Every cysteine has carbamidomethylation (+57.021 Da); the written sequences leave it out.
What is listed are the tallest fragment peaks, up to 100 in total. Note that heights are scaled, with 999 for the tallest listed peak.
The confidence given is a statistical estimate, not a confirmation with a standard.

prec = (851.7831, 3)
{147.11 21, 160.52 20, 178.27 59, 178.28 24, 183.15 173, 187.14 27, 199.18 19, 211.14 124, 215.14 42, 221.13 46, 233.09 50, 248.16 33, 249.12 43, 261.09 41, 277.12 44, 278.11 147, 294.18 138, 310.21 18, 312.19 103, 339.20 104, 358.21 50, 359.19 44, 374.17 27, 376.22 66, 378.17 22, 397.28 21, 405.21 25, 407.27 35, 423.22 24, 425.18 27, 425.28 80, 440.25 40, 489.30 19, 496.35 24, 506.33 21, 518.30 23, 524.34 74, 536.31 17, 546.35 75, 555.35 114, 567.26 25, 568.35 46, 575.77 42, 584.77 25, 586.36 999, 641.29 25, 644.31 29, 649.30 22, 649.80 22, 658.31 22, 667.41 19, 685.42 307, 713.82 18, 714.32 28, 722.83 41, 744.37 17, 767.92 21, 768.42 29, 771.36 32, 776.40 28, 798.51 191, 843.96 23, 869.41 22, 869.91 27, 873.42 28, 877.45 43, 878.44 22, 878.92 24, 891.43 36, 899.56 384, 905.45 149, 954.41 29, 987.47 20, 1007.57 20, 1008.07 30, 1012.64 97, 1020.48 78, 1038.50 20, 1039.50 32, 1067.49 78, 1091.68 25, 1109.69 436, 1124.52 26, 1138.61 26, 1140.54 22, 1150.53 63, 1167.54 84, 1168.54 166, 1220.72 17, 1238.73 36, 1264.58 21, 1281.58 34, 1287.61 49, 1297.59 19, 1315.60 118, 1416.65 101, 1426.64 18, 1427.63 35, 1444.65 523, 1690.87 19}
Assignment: YNFN(+0.98)NRGSLTFEPLTLVPIQTK (tentative, 60%); alternatively YNFNN(+0.98)RGSLTFEPLTLVPIQTK (doubtful, 35%)
Too few site-determining ions to place the modification firmly.
Measured neutral mass: 2552.327 Da
Ions assigned, taking the likeliest candidate:
m/z 147.11: y1
m/z 183.15: int(PL-CO)
m/z 187.14: int(LT-CO)
m/z 211.14: int(PL)
m/z 215.14: int(LT)
m/z 221.13: int(TF-CO)
m/z 248.16: y2
m/z 249.12: int(TF)
m/z 261.09: b2-NH3
m/z 277.12: int(FE)
m/z 278.11: b2
m/z 294.18: int(PLT-H2O)
m/z 310.21: int(LVP)
m/z 312.19: int(PLT)
m/z 339.20: int(PIQ)
m/z 358.21: y3-H2O
m/z 359.19: y3-NH3
m/z 374.17: int(FEP)
m/z 376.22: y3
m/z 378.17: int(TFE)
m/z 425.18: b3
m/z 425.28: int(PLTL)
m/z 440.25: int(PIQT)
m/z 489.30: y4
m/z 524.34: int(PLTLV)
m/z 546.35: y10-H2O 2+
m/z 555.35: y10 2+
m/z 568.35: y5-H2O
m/z 575.77: b10-H2O 2+
m/z 584.77: b10 2+
m/z 586.36: y5
m/z 649.30: b11-H2O 2+
m/z 649.80: b11-NH3 2+
m/z 658.31: b11 2+
m/z 667.41: y6-H2O
m/z 685.42: y6
m/z 713.82: b12-H2O 2+
m/z 714.32: b12-NH3 2+
m/z 722.83: b12 2+
m/z 771.36: b13 2+
m/z 798.51: y7
m/z 869.41: b15-H2O 2+
m/z 869.91: b15-NH3 2+
m/z 899.56: y8
m/z 954.41: b8
m/z 1007.57: y18 2+
m/z 1008.07: y18 2+ M+1
m/z 1012.64: y9
m/z 1039.50: a9
m/z 1067.49: b9
m/z 1091.68: y10-H2O
m/z 1109.69: y10
m/z 1138.61: y20 2+
m/z 1140.54: a10
m/z 1150.53: b10-H2O
m/z 1168.54: b10
m/z 1220.72: y11-H2O
m/z 1238.73: y11
m/z 1287.61: a11
m/z 1297.59: b11-H2O
m/z 1315.60: b11
m/z 1416.65: a12
m/z 1426.64: b12-H2O
m/z 1427.63: b12-NH3
m/z 1444.65: b12

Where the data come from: The study's record names Homo sapiens and Mus musculus. The sample: genotype: JMJD5 wild type. Proteolysis: trypsin. Instrument = Orbitrap Fusion Lumos; fragmentation = HCD.